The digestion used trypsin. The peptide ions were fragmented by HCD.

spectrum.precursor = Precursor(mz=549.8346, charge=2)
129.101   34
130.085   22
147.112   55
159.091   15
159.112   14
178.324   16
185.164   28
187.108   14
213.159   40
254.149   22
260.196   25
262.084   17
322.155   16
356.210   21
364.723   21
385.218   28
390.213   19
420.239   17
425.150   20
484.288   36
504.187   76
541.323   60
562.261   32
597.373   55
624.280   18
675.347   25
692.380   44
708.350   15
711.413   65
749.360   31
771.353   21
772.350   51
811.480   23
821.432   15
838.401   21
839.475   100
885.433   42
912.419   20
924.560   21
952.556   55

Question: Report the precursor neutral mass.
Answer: It comes to 1097.655 Da, via (m/z − 1.00728) × 2.

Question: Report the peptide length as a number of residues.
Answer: Length: 9 residues.

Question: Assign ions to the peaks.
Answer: 147.112 -> y1 +K | 260.196 -> y2 +L | 385.218 -> b3 +RLD | 484.288 -> b4 +V | 597.373 -> b5 +L | 711.413 -> b6 +N | 356.210 -> b6++ | 839.475 -> b7 +Q | 420.239 -> b7++ | 952.556 -> b8 +L | 129.101 -> y1-H2O | 130.085 -> y1-NH3 | 811.480 -> a7 | 924.560 -> a8 | 541.323 -> p-NH3++ | 185.164 -> VL-CO internal | 213.159 -> VL internal

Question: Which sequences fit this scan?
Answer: RLDVLNQLK
Assignment confidence: 99%
Probably co-isolated: M[+15.9949]NYLGDWGK [z=2] - 262.084 -> b2 | 390.213 -> y3 | 425.150 -> b3 | 562.261 -> y5 | 675.347 -> y6